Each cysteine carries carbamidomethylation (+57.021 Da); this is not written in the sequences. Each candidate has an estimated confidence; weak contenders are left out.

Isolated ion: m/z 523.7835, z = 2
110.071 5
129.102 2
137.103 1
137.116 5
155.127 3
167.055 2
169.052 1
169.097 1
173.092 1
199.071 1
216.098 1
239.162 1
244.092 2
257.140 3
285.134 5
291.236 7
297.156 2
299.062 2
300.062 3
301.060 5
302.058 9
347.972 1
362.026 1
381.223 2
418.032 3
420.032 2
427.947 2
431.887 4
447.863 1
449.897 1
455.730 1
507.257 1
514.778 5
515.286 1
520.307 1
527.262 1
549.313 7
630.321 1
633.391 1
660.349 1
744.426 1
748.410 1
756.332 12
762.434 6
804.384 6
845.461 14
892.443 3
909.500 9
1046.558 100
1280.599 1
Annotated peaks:
* 110.071 = immonium H
* 137.116 = y1-H2O
* 155.127 = y1
* 257.140 = a2
* 285.134 = b2
* 291.236 = y2
* 514.778 = parent-H2O^2
* 520.307 = y5
* 527.262 = b4
* 633.391 = y6
* 744.426 = y7-H2O
* 756.332 = b7
* 762.434 = y7
* 892.443 = b8
* 909.500 = y8
* 1046.558 = parent
Top candidate: HFELGGDK[+8.0142]K[+8.0142] (confidence 0.99)
Modified residues: a heavy SILAC label on K8 and a heavy SILAC label on K9; Molecular formula: C34[13C]12H71N9[15N]4O14; Precursor neutral mass: 1045.552 Da

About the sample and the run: The sample was obtained from Homo sapiens. Experimental condition: strain: Jurkat T cells with heavy-labelled Raji B cells; material: PD-1-OST affinity-purified complexes from cell lysate; extract: Strep-Tactin affinity purification. The protease here was trypsin. The spectra were recorded on Orbitrap Fusion Lumos. Fragment m/z values are singly charged equivalents where a charge could be assigned, and as recorded otherwise.